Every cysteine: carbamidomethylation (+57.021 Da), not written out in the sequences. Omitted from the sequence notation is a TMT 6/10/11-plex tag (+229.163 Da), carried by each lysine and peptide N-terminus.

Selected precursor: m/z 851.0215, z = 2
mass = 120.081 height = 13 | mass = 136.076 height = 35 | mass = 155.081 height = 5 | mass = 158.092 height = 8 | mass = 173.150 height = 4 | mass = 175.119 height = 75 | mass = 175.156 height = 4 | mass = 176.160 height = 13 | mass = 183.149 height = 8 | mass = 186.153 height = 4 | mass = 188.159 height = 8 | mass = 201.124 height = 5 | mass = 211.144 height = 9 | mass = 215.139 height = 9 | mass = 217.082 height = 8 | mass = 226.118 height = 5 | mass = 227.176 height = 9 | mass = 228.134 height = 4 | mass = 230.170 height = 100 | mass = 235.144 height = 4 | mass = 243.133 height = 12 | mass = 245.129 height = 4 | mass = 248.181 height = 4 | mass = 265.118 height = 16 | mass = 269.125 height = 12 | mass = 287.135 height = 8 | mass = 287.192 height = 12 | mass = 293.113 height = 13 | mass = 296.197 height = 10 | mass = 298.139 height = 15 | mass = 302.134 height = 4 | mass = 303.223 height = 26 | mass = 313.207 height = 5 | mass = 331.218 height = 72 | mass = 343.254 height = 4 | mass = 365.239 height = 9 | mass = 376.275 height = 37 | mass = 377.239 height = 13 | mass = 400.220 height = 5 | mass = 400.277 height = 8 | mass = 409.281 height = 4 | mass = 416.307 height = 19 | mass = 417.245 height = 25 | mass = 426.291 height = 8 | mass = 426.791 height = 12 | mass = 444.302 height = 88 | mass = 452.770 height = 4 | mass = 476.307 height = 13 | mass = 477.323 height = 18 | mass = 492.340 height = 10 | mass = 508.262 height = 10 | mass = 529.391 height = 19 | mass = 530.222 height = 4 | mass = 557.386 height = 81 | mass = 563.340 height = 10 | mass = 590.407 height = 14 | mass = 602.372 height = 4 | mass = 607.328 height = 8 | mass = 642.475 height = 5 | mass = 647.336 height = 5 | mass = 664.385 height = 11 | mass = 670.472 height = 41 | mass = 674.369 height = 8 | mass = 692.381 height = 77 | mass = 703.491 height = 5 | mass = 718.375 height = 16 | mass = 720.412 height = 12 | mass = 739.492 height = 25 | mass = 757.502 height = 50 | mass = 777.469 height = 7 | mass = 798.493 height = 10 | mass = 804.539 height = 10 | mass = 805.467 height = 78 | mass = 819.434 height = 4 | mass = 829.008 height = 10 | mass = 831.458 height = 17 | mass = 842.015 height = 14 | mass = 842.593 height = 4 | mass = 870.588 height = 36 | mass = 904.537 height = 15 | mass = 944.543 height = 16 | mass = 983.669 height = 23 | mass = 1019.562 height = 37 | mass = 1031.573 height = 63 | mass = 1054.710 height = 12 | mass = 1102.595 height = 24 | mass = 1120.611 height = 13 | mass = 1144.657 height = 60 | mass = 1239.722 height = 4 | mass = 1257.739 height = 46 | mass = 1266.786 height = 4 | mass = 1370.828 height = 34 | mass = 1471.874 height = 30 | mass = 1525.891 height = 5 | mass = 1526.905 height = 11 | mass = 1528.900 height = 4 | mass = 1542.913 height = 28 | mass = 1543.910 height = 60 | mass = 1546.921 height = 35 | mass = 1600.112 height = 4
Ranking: {"TLLLSLLATEIER": "high, 99%"}
Molecular formula: C74[13C]4H138N17[15N]O23
Monoisotopic mass: 1700.0287 Da
Precursor mass error: -0.1 ppm
Share of listed intensity explained: 54%
From protein: Phosphatidylinositol 4-kinase alpha (PI4KA, P42356)
Organism: Homo sapiens
Stretches of unproven order: T9-E10, I11-E12
Annotation: y1-NH3 = 158.09, y1 = 175.12, internal LS = 201.12, internal EI-CO = 215.14, internal LL = 227.18, tag ion = 230.17, internal EI = 243.13, y2-NH3 = 287.14, internal ATE = 302.13, a1 = 303.22, b1 = 331.22, y3-NH3 = 400.22, a2 = 416.31, y3 = 417.25, b2-H2O = 426.29, b2 = 444.30, a3 = 529.39, b3 = 557.39, a4 = 642.48, y5 = 647.34, b4 = 670.47, y6 = 718.38, b5-H2O = 739.49, b5 = 757.50, y7 = 831.46, prec-H2O++ = 842.02, a6 = 842.59, b6 = 870.59, y8 = 944.54, b7 = 983.67, y9 = 1031.57, b8 = 1054.71, y10 = 1144.66, y11-H2O = 1239.72, y11 = 1257.74, b10-H2O = 1266.79, y12 = 1370.83

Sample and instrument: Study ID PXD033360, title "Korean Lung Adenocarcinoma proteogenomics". Organism(s): Homo sapiens. Conditions of this sample: material: lung tissue; clinical group: never-smoker lung adenocarcinoma without EGFR or ALK alteration; extract: tryptic peptides, high-pH reversed-phase fraction, global proteome; fraction: 9. Digestion enzyme: trypsin. Fragmentation was carried out by HCD, with Q Exactive as the instrument.